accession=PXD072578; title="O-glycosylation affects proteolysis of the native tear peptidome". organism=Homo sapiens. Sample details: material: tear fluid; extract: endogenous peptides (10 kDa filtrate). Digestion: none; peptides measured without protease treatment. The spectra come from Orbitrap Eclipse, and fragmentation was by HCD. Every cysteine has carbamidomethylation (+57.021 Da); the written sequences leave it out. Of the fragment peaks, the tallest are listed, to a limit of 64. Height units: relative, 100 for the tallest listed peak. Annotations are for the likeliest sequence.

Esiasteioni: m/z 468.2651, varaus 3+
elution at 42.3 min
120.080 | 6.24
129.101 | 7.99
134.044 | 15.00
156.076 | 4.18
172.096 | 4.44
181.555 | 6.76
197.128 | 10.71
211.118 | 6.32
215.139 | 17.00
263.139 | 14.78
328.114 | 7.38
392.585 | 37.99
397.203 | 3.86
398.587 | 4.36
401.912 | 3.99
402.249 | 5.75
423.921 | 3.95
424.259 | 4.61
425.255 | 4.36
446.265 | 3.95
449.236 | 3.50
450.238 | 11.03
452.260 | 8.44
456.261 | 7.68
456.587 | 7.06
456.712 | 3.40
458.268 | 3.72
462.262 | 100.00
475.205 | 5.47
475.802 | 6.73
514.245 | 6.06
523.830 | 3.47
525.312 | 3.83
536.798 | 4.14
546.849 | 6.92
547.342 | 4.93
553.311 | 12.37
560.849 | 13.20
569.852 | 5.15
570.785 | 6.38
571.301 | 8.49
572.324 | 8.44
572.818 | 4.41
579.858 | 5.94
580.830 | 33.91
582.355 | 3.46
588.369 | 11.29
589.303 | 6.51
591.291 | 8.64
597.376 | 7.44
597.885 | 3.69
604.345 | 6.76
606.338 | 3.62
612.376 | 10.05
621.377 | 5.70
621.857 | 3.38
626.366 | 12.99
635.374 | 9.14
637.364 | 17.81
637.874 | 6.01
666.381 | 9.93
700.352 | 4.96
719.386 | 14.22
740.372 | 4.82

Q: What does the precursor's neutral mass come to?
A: Multiplying (m/z − 1.00728) by 3 gives a neutral mass of 1401.773 Da.

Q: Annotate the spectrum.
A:
- y(1) +D, 134.04
- y(5), 591.29
- y(6) +K, 719.39
- y(10)++, 580.83
- y(11)++ +L, 637.36
- b(10)++, 569.85
- b(11)++ +M, 635.37
- y(9)-NH3++, 536.80
- y(10)-NH3++, 572.32
- b(4)-H2O, 452.26
- b(5)-H2O, 553.31
- b(6)-H2O, 666.38
- b(8)-H2O++, 475.80
- b(10)-H2O++, 560.85
- b(11)-H2O++, 626.37
- a(2), 215.14
- precursor-H2O+++, 462.26

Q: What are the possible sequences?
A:
#1 ELARTLKRLGMD, 0.99

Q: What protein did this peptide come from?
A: Lysozyme C (LYZ, P61626), residues 25 to 36.

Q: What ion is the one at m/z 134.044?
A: Assignment for m/z 134.044: y(1), i.e. the last residue (D), charge 1+.

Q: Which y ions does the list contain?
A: y1, y5, y6, y10 and y11.